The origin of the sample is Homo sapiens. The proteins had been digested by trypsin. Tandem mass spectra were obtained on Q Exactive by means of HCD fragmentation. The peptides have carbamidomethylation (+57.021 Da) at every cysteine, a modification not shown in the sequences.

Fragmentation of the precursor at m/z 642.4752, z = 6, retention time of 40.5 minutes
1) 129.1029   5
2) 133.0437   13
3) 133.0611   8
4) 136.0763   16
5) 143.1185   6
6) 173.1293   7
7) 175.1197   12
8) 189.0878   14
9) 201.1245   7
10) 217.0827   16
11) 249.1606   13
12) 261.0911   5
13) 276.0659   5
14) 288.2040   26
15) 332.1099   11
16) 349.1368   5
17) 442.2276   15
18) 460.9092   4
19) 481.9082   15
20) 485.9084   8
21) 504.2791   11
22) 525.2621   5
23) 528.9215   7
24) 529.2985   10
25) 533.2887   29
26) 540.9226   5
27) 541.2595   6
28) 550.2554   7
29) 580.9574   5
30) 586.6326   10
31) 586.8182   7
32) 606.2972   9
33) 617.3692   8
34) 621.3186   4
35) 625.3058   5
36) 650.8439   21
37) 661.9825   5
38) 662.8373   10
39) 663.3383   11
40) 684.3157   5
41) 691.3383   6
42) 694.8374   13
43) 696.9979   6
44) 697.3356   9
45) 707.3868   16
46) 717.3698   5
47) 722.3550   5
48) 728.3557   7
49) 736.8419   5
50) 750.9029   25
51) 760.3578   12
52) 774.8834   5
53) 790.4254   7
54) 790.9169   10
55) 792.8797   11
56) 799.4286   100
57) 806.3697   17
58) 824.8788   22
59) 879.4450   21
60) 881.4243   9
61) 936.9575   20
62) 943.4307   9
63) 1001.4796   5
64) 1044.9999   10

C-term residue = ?
R (arginine).

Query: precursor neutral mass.
M = (m/z − 1.00728) × 6 = 3848.808 Da.

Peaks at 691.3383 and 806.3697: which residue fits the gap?
Subtraction gives 115.0314, which matches the residue mass of aspartate (D) (115.0269).

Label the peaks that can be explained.
| m/z | ion |
|---|---|
| 133.04 | imm C(cam) |
| 136.08 | imm Y |
| 173.13 | LS-CO internal |
| 175.12 | y1 |
| 189.09 | SE-CO internal |
| 201.12 | LS internal |
| 217.08 | SE internal |
| 249.16 | a2 |
| 261.09 | ME internal |
| 276.07 | DC internal |
| 288.20 | y2 |
| 332.11 | SED internal |
| 504.28 | y4 |
| 529.30 | y8 2+ |
| 533.29 | y13 3+ |
| 541.26 | PSIQD internal |
| 550.26 | b13 3+ |
| 586.63 | y14 3+ |
| 586.82 | y9 2+ |
| 617.37 | y5 |
| 621.32 | b10 2+ |
| 650.84 | y10 2+ |
| 691.34 | b5 |
| 694.84 | b11 2+ |
| 697.00 | y17 3+ |
| 697.34 | y17 3+ iso1 |
| 707.39 | y11 2+ |
| 750.90 | y12 2+ |
| 760.36 | b12 2+ |
| 790.43 | y13-H2O 2+ |
| 790.92 | y13-NH3 2+ |
| 799.43 | y13 2+ |
| 806.37 | b6 |
| 824.88 | b13 2+ |
| 879.45 | y14 2+ |
| 881.42 | b14 2+ |
| 936.96 | y15 2+ |
| 943.43 | b7 |
| 1001.48 | y16 2+ |
| 1045.00 | y17 2+ |

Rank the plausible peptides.
LYEREDHKGLM[Oxidation]MELSEDCPSIQDRFHLSEIR
Conf.: 90%
Other contenders: LYEREDHKGLMM[Oxidation]ELSEDCPSIQDRFHLSEIR, 10%
The peaks do not settle the modification site.

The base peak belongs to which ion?
The peak at m/z 799.4286 is assigned to y13 2+, which represents the last 13 residues (PSIQDRFHLSEIR), charge 2+.